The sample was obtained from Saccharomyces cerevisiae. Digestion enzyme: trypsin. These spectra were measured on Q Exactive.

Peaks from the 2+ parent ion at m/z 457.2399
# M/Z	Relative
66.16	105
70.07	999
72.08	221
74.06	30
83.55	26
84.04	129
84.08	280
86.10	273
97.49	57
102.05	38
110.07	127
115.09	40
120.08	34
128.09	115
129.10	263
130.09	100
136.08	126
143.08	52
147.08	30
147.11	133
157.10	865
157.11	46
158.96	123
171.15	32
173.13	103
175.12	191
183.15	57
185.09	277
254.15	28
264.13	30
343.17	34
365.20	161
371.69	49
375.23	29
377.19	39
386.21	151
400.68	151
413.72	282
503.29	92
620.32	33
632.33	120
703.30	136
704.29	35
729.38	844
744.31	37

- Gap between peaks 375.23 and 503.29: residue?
  Difference 128.06, in line with glutamine (Q) (residue mass 128.06).

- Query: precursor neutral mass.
  Neutral mass: 912.465 Da; formula: (m/z − 1.00728) × 2.

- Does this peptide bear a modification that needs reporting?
  Negative.

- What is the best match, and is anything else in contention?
  SPPEQVTR
Confidence: almost certain, 99%

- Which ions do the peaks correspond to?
  y1	175.12
y3	375.23
y4	503.29
y5	632.33
y6	729.38
y6++	365.20
y7++	413.72
b2	185.09
y1-H2O	157.11
b3-H2O	264.13
a2	157.10
a3	254.15
immonium P	70.07
immonium V	72.08
immonium T	74.06
immonium E-H2O	84.04
immonium E	102.05